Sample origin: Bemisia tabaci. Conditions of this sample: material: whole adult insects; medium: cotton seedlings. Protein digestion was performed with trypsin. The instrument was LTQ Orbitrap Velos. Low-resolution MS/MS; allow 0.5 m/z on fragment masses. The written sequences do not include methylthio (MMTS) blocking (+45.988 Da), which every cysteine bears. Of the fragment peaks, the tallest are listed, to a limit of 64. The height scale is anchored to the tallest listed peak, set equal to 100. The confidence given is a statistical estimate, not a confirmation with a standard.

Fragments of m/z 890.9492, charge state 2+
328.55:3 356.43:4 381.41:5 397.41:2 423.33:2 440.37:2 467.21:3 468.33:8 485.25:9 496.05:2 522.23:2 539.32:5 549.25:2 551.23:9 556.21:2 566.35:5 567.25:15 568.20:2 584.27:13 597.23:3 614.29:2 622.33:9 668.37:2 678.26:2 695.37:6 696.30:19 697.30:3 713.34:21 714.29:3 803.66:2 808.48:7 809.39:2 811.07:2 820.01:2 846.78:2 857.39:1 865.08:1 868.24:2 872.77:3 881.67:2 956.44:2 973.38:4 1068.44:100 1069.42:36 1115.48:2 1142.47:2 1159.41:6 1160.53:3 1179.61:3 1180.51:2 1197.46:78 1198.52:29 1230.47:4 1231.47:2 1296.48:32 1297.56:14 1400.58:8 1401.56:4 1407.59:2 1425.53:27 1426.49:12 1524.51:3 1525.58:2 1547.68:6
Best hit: AANVEVEPYWAGLFSK
Confidence: firm, 99%
Mods: none | Molecular formula: C84H121N19O24 | Precursor error: +0.4 ppm | Share of listed intensity explained: 87% | Backbone bonds with an ion: 9 of 15 | Protein match: Large ribosomal subunit protein P1 (BEMITA_LOCUS6586, A0A9P0C8H0) | Protein positions: 35-50 | Observed mass: 1779.884 Da | Order taken from the database: A1-V4, P8-Y9, G12-L13, S15-K16
Interpreted peaks:
467.21: b5-18
485.25: b5
551.23: y5
566.35: b6-18
567.25: b6-17
568.20: b6-17 M+1
584.27: b6
622.33: y6
695.37: b7-18
696.30: b7-17
697.30: b7-17 M+1
713.34: b7
714.29: b7 M+1
808.48: y7
809.39: y7 M+1
973.38: b9
1068.44: y9
1069.42: y9 M+1
1142.47: b10-17
1159.41: b10
1160.53: b10 M+1
1179.61: y10-18
1197.46: y10
1198.52: y10 M+1
1230.47: b11
1231.47: b11 M+1
1296.48: y11
1297.56: y11 M+1
1400.58: b13
1401.56: b13 M+1
1407.59: y12-18
1425.53: y12
1426.49: y12 M+1
1547.68: b14